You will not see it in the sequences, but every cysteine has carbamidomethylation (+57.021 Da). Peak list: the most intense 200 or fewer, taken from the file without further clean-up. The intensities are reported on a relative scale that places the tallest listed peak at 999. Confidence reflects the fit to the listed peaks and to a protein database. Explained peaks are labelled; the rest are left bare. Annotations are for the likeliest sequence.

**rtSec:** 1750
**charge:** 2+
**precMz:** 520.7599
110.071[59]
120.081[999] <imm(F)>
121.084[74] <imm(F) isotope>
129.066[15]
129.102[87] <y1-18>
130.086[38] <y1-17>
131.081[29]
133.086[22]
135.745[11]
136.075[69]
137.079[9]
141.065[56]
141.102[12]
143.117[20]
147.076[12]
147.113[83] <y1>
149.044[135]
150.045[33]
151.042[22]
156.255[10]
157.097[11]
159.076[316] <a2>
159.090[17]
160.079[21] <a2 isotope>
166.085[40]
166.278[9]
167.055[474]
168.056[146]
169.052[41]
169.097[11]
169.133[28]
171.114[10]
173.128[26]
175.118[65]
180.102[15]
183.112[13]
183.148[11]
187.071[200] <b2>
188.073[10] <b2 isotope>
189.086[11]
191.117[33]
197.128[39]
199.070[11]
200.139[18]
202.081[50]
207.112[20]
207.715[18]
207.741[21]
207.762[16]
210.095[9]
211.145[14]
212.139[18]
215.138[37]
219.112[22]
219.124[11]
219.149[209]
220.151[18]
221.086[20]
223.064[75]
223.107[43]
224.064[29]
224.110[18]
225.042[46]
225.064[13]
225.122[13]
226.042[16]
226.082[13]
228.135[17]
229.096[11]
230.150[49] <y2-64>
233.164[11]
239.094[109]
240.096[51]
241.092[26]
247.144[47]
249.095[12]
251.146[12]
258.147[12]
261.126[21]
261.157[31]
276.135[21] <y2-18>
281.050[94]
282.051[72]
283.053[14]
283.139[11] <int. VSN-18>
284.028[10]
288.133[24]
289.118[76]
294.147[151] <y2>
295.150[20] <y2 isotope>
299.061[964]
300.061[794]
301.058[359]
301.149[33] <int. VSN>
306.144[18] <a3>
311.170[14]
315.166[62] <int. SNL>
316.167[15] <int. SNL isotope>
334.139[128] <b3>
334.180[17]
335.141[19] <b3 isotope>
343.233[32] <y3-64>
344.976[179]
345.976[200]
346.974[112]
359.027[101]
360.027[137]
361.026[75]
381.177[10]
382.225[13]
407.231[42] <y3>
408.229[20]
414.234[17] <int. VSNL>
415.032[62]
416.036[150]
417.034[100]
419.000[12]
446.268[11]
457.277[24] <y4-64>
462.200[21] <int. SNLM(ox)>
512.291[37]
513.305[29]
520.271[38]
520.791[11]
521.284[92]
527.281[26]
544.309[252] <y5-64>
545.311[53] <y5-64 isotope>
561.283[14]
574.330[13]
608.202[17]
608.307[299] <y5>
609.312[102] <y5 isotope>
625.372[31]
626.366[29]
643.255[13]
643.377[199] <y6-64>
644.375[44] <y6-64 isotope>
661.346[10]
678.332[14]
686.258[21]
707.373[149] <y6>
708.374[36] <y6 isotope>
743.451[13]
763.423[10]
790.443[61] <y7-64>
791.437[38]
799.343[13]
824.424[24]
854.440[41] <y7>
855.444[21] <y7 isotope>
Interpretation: DAFVSNLM(ox)K (0.99)
Chemical formula: C45H73N11O15S; Backbone bonds with an ion: 6 of 8; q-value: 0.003

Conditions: The enzyme used for digestion was trypsin. Recorded with HCD fragmentation (instrument: Q Exactive).